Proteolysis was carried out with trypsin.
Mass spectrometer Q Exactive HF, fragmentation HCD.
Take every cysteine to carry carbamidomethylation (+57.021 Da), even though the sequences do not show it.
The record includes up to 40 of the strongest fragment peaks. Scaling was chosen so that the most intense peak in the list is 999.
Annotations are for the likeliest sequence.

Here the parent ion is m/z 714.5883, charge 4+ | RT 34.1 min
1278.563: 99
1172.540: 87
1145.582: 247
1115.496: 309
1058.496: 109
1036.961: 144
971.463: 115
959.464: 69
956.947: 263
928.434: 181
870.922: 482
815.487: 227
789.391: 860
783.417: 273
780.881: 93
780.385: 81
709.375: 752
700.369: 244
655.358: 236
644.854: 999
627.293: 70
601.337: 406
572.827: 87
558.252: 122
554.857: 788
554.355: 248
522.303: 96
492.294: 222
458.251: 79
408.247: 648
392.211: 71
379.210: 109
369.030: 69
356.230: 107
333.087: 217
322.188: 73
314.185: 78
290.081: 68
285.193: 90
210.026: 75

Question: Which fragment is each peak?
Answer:
y8 815.49
y8++ 408.25
y10++ +LD 522.30
y11++ +T 572.83
y12++ +G 601.34
y13++ +S 644.85
y14++ +E 709.38
y15++ +C 789.39
y16++ +Y 870.92
y17++ +D 928.43
y18++ +G 956.95
y19++ +C 1036.96
b3 +LAH 322.19
b4 +G 379.21
b5 +L 492.29
b6 +Y 655.36
b7 +Q 783.42
b7++ 392.21
b10 +CGD 1115.50
b10++ 558.25
b11 +Y 1278.56
y4-NH3 458.25
y14-H2O++ 700.37
y15-H2O++ 780.39
y15-NH3++ 780.88
int CE 290.08
int CGD 333.09

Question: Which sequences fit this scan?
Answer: LAHGLYQCGDYCESGTLDGALVSGRR
Match confidence: confident, 99%
Not ruled out: -